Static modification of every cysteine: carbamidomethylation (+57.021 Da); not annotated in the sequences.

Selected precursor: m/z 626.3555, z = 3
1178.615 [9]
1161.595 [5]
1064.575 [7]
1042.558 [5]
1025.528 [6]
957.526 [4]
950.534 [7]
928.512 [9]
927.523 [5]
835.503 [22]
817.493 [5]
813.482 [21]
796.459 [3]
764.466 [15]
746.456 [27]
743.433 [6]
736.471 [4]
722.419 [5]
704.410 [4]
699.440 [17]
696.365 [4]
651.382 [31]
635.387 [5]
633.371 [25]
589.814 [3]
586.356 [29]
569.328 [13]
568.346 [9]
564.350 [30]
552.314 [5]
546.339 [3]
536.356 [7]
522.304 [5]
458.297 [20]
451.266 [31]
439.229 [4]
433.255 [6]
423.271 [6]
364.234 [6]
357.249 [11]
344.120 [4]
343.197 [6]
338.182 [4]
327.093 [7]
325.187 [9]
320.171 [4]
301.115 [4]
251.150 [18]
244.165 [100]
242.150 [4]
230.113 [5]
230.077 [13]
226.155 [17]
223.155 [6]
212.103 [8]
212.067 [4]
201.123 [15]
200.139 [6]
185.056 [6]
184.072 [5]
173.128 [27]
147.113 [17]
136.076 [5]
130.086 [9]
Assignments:
147.113 → y1 +K
244.165 → y2 +P
357.249 → y3 +L
458.297 → y4 +T
586.356 → y5 +Q
699.440 → y6 +L
813.482 → y7 +N
927.523 → y8 +N
1042.558 → y9 +N(deam)
201.123 → b2 +SL
451.266 → b4 +IH
564.350 → b5 +L
651.382 → b6 +S
764.466 → b7 +L
835.503 → b8 +A
950.534 → b9 +N(deam)
1064.575 → b10 +N
1178.615 → b11 +N
589.814 → b11^2+
130.086 → y1-NH3
226.155 → y2-H2O
568.346 → y5-H2O
569.328 → y5-NH3
796.459 → y7-NH3
1025.528 → y9-NH3
433.255 → b4-H2O
546.339 → b5-H2O
633.371 → b6-H2O
746.456 → b7-H2O
817.493 → b8-H2O
1161.595 → b11-NH3
173.128 → a2
423.271 → a4
536.356 → a5
736.471 → a7
212.103 → internal-QT-H2O
223.155 → internal-IH-CO
230.077 → internal-N(deam)N
230.113 → internal-QT
242.150 → internal-LQ
251.150 → internal-IH
301.115 → internal-AN(deam)N
320.171 → internal-HLS-H2O
325.187 → internal-LQT-H2O
338.182 → internal-HLS
343.197 → internal-LQT
344.120 → internal-N(deam)NN
364.234 → internal-LIH
Peptide matches:
1. SLIHLSLAN(deam)NNLQTLPK - 0.75
2. SLIHLSLANN(deam)NLQTLPK - 0.20
Positional isomers that this scan does not fully resolve.
Protein's organism: Mus musculus
Neutral mass: 1876.045 Da

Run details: This sample is of Mus musculus origin. Sample conditions: genotype: PSD95-GFP knock-in, Cre in CaMKII excitatory neurons; neuron type: excitatory; extract: GFP nanobody pull-down of PSD95 complexes. The proteins underwent trypsin digestion. Peptides were fragmented with HCD and the spectra were recorded on LTQ.